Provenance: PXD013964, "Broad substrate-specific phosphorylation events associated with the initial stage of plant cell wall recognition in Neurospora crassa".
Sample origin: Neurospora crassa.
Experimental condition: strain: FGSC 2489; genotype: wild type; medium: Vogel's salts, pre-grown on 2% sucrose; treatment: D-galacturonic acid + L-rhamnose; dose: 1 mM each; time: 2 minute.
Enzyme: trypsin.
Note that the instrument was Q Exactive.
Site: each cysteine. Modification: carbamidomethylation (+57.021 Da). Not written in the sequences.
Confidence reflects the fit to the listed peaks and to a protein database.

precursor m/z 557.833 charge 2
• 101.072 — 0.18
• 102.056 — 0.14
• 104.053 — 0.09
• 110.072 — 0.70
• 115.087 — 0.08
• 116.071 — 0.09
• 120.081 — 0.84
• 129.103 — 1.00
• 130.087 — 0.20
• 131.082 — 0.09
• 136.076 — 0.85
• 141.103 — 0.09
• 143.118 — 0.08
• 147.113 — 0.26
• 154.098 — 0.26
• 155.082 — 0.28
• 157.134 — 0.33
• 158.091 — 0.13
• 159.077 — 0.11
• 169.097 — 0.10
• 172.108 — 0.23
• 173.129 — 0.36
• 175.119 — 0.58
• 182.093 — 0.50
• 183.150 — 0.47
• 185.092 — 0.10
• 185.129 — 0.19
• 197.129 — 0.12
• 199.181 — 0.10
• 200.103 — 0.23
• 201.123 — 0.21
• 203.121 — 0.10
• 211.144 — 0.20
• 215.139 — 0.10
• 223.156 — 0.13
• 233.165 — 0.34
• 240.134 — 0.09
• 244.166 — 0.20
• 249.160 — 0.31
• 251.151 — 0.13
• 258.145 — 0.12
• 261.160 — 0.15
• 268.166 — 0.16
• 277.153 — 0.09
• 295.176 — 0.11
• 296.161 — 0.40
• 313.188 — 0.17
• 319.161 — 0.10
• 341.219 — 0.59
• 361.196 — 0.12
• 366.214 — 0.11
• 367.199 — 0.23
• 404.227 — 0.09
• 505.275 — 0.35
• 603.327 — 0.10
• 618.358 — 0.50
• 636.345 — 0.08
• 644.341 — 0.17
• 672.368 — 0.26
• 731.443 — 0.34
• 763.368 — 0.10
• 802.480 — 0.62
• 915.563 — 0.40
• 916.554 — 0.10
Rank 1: QAIALLTTGAR, 99%
Formula: C48H87N15O15
Monoisotopic mass: 1113.6506 Da
Share of listed intensity explained: 32%
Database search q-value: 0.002
Precursor neutral mass: 1113.651 Da
Specificity: one end was not made by the enzyme
Assignments:
• 101.072 — 0.18 a(1)
• 102.056 — 0.14 ?
• 104.053 — 0.09 ?
• 110.072 — 0.70 ?
• 115.087 — 0.08 ?
• 116.071 — 0.09 ?
• 120.081 — 0.84 ?
• 129.103 — 1.00 ?
• 130.087 — 0.20 ?
• 131.082 — 0.09 ?
• 136.076 — 0.85 ?
• 141.103 — 0.09 ?
• 143.118 — 0.08 ?
• 147.113 — 0.26 ?
• 154.098 — 0.26 ?
• 155.082 — 0.28 ?
• 157.134 — 0.33 ?
• 158.091 — 0.13 y(1)-NH3
• 159.077 — 0.11 ?
• 169.097 — 0.10 ?
• 172.108 — 0.23 a(2)
• 173.129 — 0.36 ?
• 175.119 — 0.58 y(1)
• 182.093 — 0.50 b(2)-H2O
• 183.150 — 0.47 ?
• 185.092 — 0.10 ?
• 185.129 — 0.19 ?
• 197.129 — 0.12 ?
• 199.181 — 0.10 ?
• 200.103 — 0.23 b(2)
• 201.123 — 0.21 ?
• 203.121 — 0.10 ?
• 211.144 — 0.20 ?
• 215.139 — 0.10 ?
• 223.156 — 0.13 ?
• 233.165 — 0.34 ?
• 240.134 — 0.09 ?
• 244.166 — 0.20 ?
• 249.160 — 0.31 ?
• 251.151 — 0.13 ?
• 258.145 — 0.12 ?
• 261.160 — 0.15 ?
• 268.166 — 0.16 ?
• 277.153 — 0.09 ?
• 295.176 — 0.11 b(3)-H2O
• 296.161 — 0.40 b(3)-NH3
• 313.188 — 0.17 b(3)
• 319.161 — 0.10 ?
• 341.219 — 0.59 ?
• 361.196 — 0.12 ?
• 366.214 — 0.11 b(4)-H2O
• 367.199 — 0.23 b(4)-NH3
• 404.227 — 0.09 y(4)
• 505.275 — 0.35 y(5)
• 603.327 — 0.10 ?
• 618.358 — 0.50 y(6)
• 636.345 — 0.08 ?
• 644.341 — 0.17 ?
• 672.368 — 0.26 ?
• 731.443 — 0.34 y(7)
• 763.368 — 0.10 ?
• 802.480 — 0.62 y(8)
• 915.563 — 0.40 y(9)
• 916.554 — 0.10 ?